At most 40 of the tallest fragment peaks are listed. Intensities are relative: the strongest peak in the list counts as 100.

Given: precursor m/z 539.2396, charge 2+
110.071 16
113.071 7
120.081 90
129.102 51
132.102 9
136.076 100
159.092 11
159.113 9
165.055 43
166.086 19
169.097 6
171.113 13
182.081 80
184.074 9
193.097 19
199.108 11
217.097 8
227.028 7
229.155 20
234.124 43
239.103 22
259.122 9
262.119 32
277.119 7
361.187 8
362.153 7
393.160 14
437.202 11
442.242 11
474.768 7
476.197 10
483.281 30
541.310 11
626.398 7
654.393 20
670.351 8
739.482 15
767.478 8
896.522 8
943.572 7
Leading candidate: NFMTFPTGY - 99%
Modified residues: none | Formula: C51H68N10O14S | Calculated monoisotopic mass: 1076.4637 Da | Error: +0.9 ppm | Matched intensity: 52% | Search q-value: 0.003 | From protein: Equilibrative nucleobase transporter 1 (SLC43A3, Q8NBI5) | Order not fixed by the main ion series: N1-F2, T4-F5, P6-T7
Explained peaks: 136.076 immonium Y; 120.081 immonium F; 182.081 y1+; 234.124 a2+; 262.119 b2+; 239.103 y2+; 393.160 b3+; 171.113 int PT-CO; 437.202 y4+; 199.108 int PT; 476.197 b4-H2O+

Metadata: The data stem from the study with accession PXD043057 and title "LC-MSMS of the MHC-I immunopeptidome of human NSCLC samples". Species of origin: Homo sapiens. Experimental condition: material: lung tumor tissue; clinical group: non-small cell lung carcinoma; extract: MHC class I immunoprecipitation (W6/32), eluted peptides. Enzyme field: none; sample not digested. Run on orbitrap.